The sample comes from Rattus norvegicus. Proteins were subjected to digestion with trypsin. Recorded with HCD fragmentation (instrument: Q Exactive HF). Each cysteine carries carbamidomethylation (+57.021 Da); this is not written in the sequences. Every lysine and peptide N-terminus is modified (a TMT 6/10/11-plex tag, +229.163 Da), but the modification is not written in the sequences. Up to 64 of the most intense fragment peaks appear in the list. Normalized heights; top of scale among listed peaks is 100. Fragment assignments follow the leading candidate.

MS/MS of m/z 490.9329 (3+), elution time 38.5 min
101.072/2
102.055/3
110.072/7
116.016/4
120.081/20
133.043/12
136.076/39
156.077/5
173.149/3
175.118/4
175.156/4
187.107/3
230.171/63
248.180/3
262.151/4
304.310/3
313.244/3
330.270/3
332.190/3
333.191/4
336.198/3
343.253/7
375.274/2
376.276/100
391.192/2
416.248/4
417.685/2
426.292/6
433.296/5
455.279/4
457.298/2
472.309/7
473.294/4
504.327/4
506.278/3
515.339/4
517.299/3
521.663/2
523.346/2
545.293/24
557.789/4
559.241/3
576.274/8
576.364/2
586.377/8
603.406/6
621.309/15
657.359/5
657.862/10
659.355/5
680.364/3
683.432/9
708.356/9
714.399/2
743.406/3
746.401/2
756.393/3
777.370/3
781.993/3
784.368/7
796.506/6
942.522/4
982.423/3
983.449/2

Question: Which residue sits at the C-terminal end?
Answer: Lysine (K).

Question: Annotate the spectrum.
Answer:
102.055,imm E
133.043,imm C(cam)
136.076,imm Y
230.171,intact tag
376.276,y1
416.248,b1
517.299,a2
545.293,b2
586.377,y3-NH3
603.406,y3
680.364,a3
708.356,b3
746.401,y4-NH3
982.423,b5

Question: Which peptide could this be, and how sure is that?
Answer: WEYCNLK, near certain, 98%
Likely interfering peptide: FEDYLNAESR, charge 3, m/z 491.58; its peaks: y1 175.118, y2 262.151, y3 391.192, b2 506.278, y5 576.274, b3 621.309, b4 784.368